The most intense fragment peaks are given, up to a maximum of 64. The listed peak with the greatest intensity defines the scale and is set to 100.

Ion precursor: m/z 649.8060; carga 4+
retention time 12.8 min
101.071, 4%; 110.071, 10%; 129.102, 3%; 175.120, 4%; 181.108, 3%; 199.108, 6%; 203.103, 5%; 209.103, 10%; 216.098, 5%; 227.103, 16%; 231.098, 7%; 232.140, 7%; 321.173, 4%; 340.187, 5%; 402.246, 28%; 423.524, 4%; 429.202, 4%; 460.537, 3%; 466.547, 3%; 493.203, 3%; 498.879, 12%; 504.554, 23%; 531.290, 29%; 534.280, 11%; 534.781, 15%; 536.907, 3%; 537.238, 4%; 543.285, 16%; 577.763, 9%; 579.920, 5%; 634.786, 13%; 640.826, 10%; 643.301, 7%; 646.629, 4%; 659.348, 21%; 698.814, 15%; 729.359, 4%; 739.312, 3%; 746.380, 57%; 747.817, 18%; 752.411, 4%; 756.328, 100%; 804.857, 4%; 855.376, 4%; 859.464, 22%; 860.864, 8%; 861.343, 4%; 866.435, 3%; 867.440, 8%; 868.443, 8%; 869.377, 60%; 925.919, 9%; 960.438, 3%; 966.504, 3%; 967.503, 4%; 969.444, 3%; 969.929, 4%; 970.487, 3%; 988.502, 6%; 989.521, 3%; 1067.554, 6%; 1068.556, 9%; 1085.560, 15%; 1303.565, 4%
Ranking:
  HAEKDRSNSENQDPELSQEGLGR	almost certain
Mods: none | Elemental formula: C103H166N36O43 | Monoisotopic mass: 2595.1909 Da | Share of listed intensity explained: 80% | Protein: Phosphoglycerate mutase (Celly_2650, F0R9X2) | Residues: 43-65 | Neutral mass: 2595.195 Da
Assigned peaks:
101.071, 4% immonium Q; 110.071, 10% immonium H; 129.102, 3% ?; 175.120, 4% y1; 181.108, 3% a2; 199.108, 6% int PE-CO; 203.103, 5% ?; 209.103, 10% b2; 216.098, 5% int SQ; 227.103, 16% int PE; 231.098, 7% ?; 232.140, 7% y2; 321.173, 4% y6-H2O++; 340.187, 5% int PEL; 402.246, 28% y4; 423.524, 4% b11+++; 429.202, 4% ?; 460.537, 3% ?; 466.547, 3% ?; 493.203, 3% ?; 498.879, 12% ?; 504.554, 23% b13+++; 531.290, 29% y5; 534.280, 11% y10-H2O++; 534.781, 15% ?; 536.907, 3% b14+++; 537.238, 4% b14+++ isotope; 543.285, 16% y10++; 577.763, 9% b10++; 579.920, 5% b15+++; 634.786, 13% b11++; 640.826, 10% ?; 643.301, 7% ?; 646.629, 4% b17+++; 659.348, 21% y6; 698.814, 15% b12++; 729.359, 4% y7-NH3; 739.312, 3% ?; 746.380, 57% y7; 747.817, 18% b13-NH3++; 752.411, 4% ?; 756.328, 100% b13++; 804.857, 4% b14++; 855.376, 4% ?; 859.464, 22% y8; 860.864, 8% b15-NH3++; 861.343, 4% ?; 866.435, 3% ?; 867.440, 8% ?; 868.443, 8% ?; 869.377, 60% b15++; 925.919, 9% b16++; 960.438, 3% b17-H2O++; 966.504, 3% ?; 967.503, 4% ?; 969.444, 3% ?; 969.929, 4% ?; 970.487, 3% ?; 988.502, 6% y9; 989.521, 3% ?; 1067.554, 6% y10-H2O; 1068.556, 9% ?; 1085.560, 15% y10; 1303.565, 4% ?

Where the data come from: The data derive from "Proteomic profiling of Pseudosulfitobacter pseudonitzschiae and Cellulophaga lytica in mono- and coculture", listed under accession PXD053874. Organisms in this study: Cellulophaga lytica and Pseudosulfitobacter pseudonitzschiae. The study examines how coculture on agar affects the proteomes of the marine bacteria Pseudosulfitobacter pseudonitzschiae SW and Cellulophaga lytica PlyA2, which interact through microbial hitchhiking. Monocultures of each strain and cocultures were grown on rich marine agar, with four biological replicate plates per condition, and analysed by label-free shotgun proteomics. Sample conditions: material: cells from agar colonies; medium: RMAR agar (1.2% agar). Proteins were proteolysed with trypsin. Data were collected with HCD fragmentation on Orbitrap Exploris 480.